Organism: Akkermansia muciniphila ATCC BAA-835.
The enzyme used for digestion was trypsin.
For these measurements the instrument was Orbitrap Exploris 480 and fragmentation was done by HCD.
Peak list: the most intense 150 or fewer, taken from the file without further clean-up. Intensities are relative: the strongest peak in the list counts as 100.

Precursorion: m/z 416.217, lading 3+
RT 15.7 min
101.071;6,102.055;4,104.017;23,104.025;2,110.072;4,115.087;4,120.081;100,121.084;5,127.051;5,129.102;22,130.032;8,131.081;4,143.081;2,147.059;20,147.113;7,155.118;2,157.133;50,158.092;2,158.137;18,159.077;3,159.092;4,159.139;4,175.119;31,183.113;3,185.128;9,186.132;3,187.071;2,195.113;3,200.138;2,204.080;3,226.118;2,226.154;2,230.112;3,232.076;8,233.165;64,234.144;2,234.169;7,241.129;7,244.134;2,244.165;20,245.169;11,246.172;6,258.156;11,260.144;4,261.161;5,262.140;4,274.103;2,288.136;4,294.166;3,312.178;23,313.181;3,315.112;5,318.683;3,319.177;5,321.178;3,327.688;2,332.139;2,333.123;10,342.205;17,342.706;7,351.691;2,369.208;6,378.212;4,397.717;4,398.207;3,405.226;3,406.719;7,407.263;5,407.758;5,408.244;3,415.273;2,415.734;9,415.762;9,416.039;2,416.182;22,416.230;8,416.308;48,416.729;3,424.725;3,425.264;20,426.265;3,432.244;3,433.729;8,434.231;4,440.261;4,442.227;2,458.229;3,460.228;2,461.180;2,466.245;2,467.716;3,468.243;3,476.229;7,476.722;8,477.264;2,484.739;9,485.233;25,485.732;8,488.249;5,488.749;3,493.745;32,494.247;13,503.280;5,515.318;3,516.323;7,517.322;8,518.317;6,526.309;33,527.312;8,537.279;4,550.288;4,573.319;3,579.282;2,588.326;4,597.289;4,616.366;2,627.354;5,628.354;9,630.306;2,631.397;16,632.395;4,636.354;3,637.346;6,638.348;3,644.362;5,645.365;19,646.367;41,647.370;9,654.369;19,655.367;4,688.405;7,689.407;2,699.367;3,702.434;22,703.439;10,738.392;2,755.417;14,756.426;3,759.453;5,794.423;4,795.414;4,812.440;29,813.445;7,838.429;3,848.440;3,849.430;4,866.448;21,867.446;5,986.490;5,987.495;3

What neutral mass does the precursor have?
Neutral mass: 1245.629 Da; formula: (m/z − 1.00728) × 3.

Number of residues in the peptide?
The peptide has 12 residues.

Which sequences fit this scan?
* ATVHGAIEFSSK (confidence 0.90)

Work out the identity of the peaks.
| m/z | ion |
|---|---|
| 147.113 | y1 |
| 234.144 | y2 |
| 321.178 | y3 |
| 468.243 | y4 |
| 597.289 | y5 |
| 838.429 | y8 |
| 488.249 | y9++ |
| 466.245 | b5 |
| 537.279 | b6 |
| 129.102 | y1-H2O |
| 579.282 | y5-H2O |
| 244.165 | a3 |
| 102.055 | E immonium |
| 110.072 | H immonium |
| 120.081 | F immonium |
| 121.084 | F immonium iso1 |
| 488.749 | y9++ iso1 |
Probably co-isolated: KALLMVR, charge 2, m/z 415.77; its peaks: y1 175.119, b2 200.138, y3 405.226, y4 518.317, y5 631.397, y6 702.434